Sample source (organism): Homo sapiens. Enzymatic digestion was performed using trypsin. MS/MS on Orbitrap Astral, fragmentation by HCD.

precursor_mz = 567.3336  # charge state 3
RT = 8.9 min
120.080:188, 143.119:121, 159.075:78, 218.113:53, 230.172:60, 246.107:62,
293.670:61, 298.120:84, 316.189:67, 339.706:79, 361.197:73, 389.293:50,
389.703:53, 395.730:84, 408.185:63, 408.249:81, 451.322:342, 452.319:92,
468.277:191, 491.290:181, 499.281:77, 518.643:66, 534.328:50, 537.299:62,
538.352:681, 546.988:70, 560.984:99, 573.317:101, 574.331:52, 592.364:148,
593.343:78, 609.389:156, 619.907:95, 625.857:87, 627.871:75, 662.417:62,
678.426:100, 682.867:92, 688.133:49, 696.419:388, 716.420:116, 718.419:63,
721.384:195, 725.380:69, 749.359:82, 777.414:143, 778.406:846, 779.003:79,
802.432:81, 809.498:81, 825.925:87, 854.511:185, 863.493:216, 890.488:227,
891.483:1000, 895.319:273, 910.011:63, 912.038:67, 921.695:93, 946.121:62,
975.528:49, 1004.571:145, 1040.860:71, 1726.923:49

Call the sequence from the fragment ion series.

The neutral mass of the precursor (m/z 567.3336, 3+) is 1698.979 Da.

y ladder (C-terminus first), start = water + proton (19.018):
y1 451.322: +432.304 = K(+304.21)
y2 538.352: +87.030 = S
y3 609.389: +71.037 = A
y4 696.419: +87.030 = S
y5 809.498: +113.079 = L/I
Intact peptide (MH+) less the final y ion: 890.49 = a gap, left open

Stepping through the b ions from the N-terminus, beginning from a proton (1.007):
b1 491.290: +490.283 = W with the terminal +304.21
b3 721.384: +230.094 = possibly E + T, or M + V (order not shown)
b4 778.406: +57.022 = G
b5 891.483: +113.077 = L/I
b6 1004.571: +113.088 = L/I

Together the steps give (tmtpro)-W[230.094 Da]GLLSASK(tmtpro), with each open stretch written as its mass. Mass does not tell L from I, so L stands for either.

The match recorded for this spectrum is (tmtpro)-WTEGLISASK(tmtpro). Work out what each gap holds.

230.094: TE, 230.090 by calculation
Total: 1698.980 Da calculated, 1698.979 Da from the precursor.

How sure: 0.99
Peak annotations:
y1	451.322
y2	538.352
y3	609.389
y4	696.419
y5	809.498
b1	491.290
b3	721.384
b4	778.406
b5	891.483
b6	1004.571
y3-NH3	592.364
y4-H2O^2+	339.706
b2-H2O	574.331
a5	863.493
SA internal	159.075
SAS internal	246.107